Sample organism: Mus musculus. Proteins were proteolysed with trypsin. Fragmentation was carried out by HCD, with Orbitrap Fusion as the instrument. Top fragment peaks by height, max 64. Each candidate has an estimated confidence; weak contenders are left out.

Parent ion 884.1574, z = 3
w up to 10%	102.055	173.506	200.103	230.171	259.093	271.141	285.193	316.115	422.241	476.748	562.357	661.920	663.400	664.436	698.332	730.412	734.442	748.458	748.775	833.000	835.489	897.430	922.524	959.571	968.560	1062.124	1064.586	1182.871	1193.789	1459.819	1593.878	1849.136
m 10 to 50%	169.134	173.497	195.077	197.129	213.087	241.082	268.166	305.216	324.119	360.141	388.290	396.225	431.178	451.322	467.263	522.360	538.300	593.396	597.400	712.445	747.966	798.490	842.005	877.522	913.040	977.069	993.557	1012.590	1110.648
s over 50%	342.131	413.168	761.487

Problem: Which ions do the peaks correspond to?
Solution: 102.055 -> a1, 169.134 -> int(PV-CO), 197.129 -> int(PV), 200.103 -> int(AQ), 241.082 -> b2-H2O, 259.093 -> b2, 268.166 -> int(APV), 271.141 -> int(AQA), 305.216 -> whole tag, 342.131 -> b3-H2O, 360.141 -> b3, 396.225 -> int(PVAQ), 413.168 -> b4-H2O, 431.178 -> b4, 451.322 -> y1, 467.263 -> int(PVAQA), 522.360 -> y2, 538.300 -> int(PVAQAA), 562.357 -> int(EK[+304.2071]), 593.396 -> y3, 597.400 -> y6(2+), 661.920 -> y7(2+), 663.400 -> int(TEK[+304.2071]), 664.436 -> y4, 698.332 -> b7, 712.445 -> y8(2+), 734.442 -> int(ATEK[+304.2071]), 747.966 -> y9(2+), 761.487 -> y5, 798.490 -> y10(2+), 833.000 -> y11-H2O(2+), 842.005 -> y11(2+), 877.522 -> y12(2+), 897.430 -> b9, 913.040 -> y13(2+), 968.560 -> y14-NH3(2+), 977.069 -> y14(2+), 1012.590 -> y15(2+), 1062.124 -> y16(2+), 1110.648 -> y17(2+), 1193.789 -> y6

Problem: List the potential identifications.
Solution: [+42.0106]-SETAPVAQAASTATEK[+304.2071]PAAAK[+304.2071] (prob. 99%)

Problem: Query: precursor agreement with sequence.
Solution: Error +1.2 ppm vs. calculated m/z 884.1563.